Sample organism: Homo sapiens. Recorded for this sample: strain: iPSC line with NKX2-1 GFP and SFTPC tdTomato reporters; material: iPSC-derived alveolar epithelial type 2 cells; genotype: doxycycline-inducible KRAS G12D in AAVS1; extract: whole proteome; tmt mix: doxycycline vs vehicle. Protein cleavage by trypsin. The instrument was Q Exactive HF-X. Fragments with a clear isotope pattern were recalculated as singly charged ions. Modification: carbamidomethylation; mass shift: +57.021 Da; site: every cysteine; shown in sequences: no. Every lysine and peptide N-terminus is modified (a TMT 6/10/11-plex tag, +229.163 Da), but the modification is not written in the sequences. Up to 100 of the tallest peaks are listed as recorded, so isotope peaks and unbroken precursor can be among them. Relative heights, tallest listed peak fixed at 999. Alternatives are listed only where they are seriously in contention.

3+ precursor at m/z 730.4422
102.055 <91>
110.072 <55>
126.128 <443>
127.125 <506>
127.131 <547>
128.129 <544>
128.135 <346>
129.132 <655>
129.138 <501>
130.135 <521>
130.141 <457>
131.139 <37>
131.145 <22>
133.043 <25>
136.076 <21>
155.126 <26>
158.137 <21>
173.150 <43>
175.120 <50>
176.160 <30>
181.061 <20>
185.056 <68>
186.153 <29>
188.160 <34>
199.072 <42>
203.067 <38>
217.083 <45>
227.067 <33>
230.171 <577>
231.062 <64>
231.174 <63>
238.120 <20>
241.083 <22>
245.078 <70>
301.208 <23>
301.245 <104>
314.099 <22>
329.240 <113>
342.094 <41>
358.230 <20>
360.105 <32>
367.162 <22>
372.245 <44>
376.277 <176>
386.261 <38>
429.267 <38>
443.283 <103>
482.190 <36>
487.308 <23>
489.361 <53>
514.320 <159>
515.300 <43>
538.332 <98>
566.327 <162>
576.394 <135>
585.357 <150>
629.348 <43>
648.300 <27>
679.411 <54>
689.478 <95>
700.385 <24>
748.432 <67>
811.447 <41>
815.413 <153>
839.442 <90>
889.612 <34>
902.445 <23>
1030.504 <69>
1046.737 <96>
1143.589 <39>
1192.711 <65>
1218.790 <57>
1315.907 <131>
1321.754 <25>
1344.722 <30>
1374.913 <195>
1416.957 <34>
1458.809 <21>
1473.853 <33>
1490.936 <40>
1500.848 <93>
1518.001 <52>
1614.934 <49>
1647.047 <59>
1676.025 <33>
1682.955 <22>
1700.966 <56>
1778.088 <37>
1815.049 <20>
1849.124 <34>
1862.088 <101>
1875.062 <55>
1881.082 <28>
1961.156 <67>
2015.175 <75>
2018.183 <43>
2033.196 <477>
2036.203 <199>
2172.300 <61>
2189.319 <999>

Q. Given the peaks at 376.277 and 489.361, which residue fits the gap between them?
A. The spacing comes out at 113.084. That corresponds to leucine or isoleucine (L/I), residue mass 113.084.

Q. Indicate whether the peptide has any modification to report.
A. None to report.

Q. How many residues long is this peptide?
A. It has 14 residues.

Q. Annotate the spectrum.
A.
376.277 y1
489.361 y2
576.394 y3
689.478 y4
1046.737 y5
1374.913 y8
329.240 b1
386.261 b2
515.300 b3
629.348 b4
700.385 b5
815.413 b6
902.445 b7
1030.504 b8
1143.589 b9
1500.848 b10
1700.966 b12
1682.955 b12-H2O
301.245 a1
487.308 a3
2189.319 p
102.055 imm E
230.171 whole tag
126.128 reporter
127.125 reporter
127.131 reporter
128.129 reporter
128.135 reporter
129.132 reporter
129.138 reporter
130.135 reporter
130.141 reporter
131.139 reporter
131.145 reporter
231.174 whole tag M+1

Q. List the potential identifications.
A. VGENADSQIKLSIK
Estimated confidence: very strong

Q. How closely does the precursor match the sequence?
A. The m/z calculates to 730.4418, so the error is +0.5 ppm.

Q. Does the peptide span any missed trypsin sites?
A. The sequence shows 1: after K10.

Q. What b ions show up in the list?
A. b1, b2, b3, b4, b5, b6, b7, b8, b9, b10 and b12.